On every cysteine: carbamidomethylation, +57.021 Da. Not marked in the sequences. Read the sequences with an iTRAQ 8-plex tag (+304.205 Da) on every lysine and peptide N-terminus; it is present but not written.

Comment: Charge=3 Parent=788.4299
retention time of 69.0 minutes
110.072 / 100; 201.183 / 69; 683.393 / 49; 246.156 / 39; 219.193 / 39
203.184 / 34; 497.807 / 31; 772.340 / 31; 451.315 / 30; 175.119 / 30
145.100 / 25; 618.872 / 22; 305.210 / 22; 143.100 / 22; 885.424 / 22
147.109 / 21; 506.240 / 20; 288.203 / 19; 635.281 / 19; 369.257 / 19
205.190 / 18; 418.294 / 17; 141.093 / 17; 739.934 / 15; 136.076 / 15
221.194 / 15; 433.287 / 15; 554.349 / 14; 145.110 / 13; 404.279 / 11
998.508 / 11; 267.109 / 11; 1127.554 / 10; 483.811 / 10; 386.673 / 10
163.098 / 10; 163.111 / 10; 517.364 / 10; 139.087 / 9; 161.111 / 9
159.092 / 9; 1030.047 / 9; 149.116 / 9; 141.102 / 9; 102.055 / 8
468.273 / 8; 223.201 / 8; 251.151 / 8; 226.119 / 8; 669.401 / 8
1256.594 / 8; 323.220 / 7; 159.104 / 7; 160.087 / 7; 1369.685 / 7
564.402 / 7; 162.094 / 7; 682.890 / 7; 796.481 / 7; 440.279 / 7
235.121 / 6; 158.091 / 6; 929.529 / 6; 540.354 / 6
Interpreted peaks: Imm-E 102.055, Imm-H 110.072, y_1-NH3 158.091, y_1 175.119, y_2 246.156, int. LH 251.151, int. HE 267.109, b_1^2+ 369.257, y_6^2+ 386.673, b_2^2+ 433.287, b_3^2+ 497.807, y_4 506.240, b_4^2+ 554.349, b_5^2+ 618.872, y_5 635.281, b_6^2+ 683.393, b_7^2+ 739.934, y_6 772.340, b_8^2+ 796.481, y_7 885.424, b_10^2+ 929.529, y_8 998.508, y_9 1127.554, y_10 1256.594, y_11 1369.685
Best candidate: KQELEEILHEMEAR
How sure: 99%
Alternatives: n/a
Formula: C88[13C]14H171N27[15N]2O32S | Calculated mass: 2362.2776 Da | Precursor error: -4.1 ppm | Bonds covered: 12 of 13 | Protein match: Myosin-11 (MYH11, P35749) | Protein positions: 917-930 | Organism: Homo sapiens | Order not fixed by the main ion series: M11-E12

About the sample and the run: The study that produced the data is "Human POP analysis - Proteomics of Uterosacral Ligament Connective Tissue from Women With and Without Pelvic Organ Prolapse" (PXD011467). This one is from Homo sapiens. Sample conditions: material: uterosacral ligament connective tissue. Peptides were produced with trypsin as the protease. Note that the instrument was Q Exactive.